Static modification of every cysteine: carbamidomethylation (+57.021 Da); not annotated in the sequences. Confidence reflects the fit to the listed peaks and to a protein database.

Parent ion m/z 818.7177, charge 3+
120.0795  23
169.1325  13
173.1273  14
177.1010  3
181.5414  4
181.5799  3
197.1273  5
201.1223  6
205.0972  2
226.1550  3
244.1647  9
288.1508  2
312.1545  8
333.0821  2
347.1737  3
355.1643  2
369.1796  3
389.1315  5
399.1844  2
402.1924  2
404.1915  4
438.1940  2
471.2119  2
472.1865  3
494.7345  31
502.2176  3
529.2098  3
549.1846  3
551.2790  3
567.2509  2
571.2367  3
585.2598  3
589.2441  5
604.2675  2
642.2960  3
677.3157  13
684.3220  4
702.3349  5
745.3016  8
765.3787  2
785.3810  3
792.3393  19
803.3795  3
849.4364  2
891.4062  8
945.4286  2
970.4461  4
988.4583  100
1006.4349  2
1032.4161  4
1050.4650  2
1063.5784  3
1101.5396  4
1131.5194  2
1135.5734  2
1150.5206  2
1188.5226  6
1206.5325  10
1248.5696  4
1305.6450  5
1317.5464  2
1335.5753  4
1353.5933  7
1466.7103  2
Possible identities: not identified
Measured neutral mass: 2453.131 Da

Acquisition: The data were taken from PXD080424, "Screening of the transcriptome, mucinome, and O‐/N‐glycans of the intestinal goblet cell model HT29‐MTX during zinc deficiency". The sample originates from Homo sapiens. Proteins were cut into peptides with trypsin. Peptides were fragmented with HCD and the spectra were recorded on Orbitrap Eclipse.